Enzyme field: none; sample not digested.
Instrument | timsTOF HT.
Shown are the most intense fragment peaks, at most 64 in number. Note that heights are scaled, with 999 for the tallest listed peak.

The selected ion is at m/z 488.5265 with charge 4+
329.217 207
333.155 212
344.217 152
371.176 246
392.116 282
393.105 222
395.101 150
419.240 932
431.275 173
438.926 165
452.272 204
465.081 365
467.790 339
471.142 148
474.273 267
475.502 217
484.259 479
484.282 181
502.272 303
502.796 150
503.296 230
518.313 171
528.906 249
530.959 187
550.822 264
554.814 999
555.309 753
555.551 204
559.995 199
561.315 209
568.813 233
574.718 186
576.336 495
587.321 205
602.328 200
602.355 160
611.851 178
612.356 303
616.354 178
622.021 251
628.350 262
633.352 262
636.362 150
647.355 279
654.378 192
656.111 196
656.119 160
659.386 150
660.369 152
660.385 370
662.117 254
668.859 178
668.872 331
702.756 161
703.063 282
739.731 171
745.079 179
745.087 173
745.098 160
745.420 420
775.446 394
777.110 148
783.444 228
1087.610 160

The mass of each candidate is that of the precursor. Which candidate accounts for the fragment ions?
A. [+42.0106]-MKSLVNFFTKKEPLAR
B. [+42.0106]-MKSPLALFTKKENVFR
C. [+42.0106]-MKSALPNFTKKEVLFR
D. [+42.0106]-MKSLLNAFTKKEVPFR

Select D ([+42.0106]-MKSLLNAFTKKEVPFR).

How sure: high, 99%
Assigned peaks:
ion	m/z
y3	419.240
y4	518.313
y5	647.355
y6	775.446
y7²⁺	452.272
y8²⁺	502.796
y9²⁺	576.336
y10²⁺	611.851
y11²⁺	668.872
b4	502.272
y11-NH3²⁺	660.369
b3-H2O	371.176
b4-H2O	484.259
a4	474.273
internal KSL	329.217
internal NAF	333.155